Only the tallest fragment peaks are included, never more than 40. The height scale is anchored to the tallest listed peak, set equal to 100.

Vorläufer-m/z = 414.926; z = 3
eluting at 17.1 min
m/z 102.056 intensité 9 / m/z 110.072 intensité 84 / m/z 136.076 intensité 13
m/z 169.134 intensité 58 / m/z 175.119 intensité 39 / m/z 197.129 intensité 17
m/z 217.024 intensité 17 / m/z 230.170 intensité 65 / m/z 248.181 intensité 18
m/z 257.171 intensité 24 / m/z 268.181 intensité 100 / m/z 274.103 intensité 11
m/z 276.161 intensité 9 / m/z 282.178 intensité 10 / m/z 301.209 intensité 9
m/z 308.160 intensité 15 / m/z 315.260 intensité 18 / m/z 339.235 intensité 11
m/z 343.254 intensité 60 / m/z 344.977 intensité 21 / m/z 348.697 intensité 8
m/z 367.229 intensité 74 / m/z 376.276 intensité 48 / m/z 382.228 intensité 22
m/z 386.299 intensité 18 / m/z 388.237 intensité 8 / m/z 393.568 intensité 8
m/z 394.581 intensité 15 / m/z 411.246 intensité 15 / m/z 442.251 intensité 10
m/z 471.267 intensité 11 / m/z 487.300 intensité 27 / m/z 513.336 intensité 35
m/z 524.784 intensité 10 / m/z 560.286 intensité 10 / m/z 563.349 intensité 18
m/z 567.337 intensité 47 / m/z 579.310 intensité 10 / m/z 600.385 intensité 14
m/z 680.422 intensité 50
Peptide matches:
#1 [TMT6plex]-HPVIGVHVR, probability 0.99
Modified residues: a TMT 6/10/11-plex tag on the N-terminus; Formula: C54[13C]4H96N17[15N]O12; Matched intensity: 39%; Cleavages seen: 5 of 8; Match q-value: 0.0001; Taxon: Rattus norvegicus; Observed mass: 1241.756 Da
Peaks accounted for: {"immonium H": 110.07, "y1": 175.12, "tag ion": 230.17, "b3^2": 282.18, "a1": 339.24, "b1": 367.23, "y3": 411.25, "b3": 563.35, "y5": 567.34, "y6": 680.42}

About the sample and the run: The sample under study is from Rattus norvegicus. Experimental condition: material: adenohypophysis; multiplexed conditions: negative control and GnRH (gonadorelin) treated. The protease used was trypsin. Spectra were acquired by HCD fragmentation; the instrument was Q Exactive HF.